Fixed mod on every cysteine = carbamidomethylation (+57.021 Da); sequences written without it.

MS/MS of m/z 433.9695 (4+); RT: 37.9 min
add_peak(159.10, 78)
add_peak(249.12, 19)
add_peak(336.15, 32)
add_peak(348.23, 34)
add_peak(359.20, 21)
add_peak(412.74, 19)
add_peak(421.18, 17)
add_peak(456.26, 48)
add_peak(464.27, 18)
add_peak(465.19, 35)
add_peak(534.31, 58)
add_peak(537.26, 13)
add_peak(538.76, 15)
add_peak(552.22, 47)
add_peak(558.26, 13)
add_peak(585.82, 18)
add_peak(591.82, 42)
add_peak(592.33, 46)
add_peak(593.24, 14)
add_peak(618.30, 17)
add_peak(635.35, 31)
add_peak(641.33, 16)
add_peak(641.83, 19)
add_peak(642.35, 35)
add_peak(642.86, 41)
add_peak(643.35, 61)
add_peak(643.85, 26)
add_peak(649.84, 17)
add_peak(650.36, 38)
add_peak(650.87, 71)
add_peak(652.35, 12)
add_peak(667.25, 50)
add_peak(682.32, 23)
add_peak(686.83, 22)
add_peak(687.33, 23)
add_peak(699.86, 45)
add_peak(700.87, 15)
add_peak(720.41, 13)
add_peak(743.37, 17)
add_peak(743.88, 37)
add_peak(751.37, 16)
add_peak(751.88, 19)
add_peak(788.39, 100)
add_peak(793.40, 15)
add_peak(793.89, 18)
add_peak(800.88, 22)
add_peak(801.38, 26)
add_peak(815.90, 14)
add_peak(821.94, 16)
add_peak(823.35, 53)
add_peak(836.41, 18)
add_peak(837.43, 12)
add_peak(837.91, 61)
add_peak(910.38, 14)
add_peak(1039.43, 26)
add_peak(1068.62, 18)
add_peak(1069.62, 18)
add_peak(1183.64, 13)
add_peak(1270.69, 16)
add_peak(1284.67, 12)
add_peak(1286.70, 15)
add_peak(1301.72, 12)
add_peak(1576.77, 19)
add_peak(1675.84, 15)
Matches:
1. SSGSESDRSERPALVR (99%)
Modifications: none; Formula: C68H117N25O28; Theoretical neutral mass: 1731.8500 Da; Bond coverage: 10 of 15; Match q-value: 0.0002; Source protein: Adenomatous polyposis coli protein (Apc, B2RUG9); Location: 2424-2439; Taxon: Mus musculus; Measured neutral mass: 1731.849 Da; Order not fixed by the main ion series: S1-G3, R11-A13, L14-V15
Annotation:
  159.10 z1
  249.12 c3
  336.15 c4
  348.23 z6^2
  412.74 z7^2
  456.26 z8^2
  465.19 c5
  534.31 z9^2
  552.22 c6
  591.82 z10^2
  592.33 z10^2+i
  635.35 z11^2
  667.25 c7
  682.32 c13^2
  699.86 z12^2
  743.37 z13^2
  788.39 c15^2
  823.35 c8
  910.38 c9
  1039.43 c10
  1068.62 z9+1
  1069.62 z9+1+i
  1270.69 z11+1

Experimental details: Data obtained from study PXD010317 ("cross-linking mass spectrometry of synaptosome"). Sample species: Mus musculus. The sample: run type: fraction series; strain: C57BL/6; material: hippocampus; extract: synaptosome fraction; treatment: DSSO cross-linking; fraction: SCX fraction 19. Peptides were produced with trypsin as the protease. Acquisition details: instrument LTQ Orbitrap Elite, fragmentation ETD.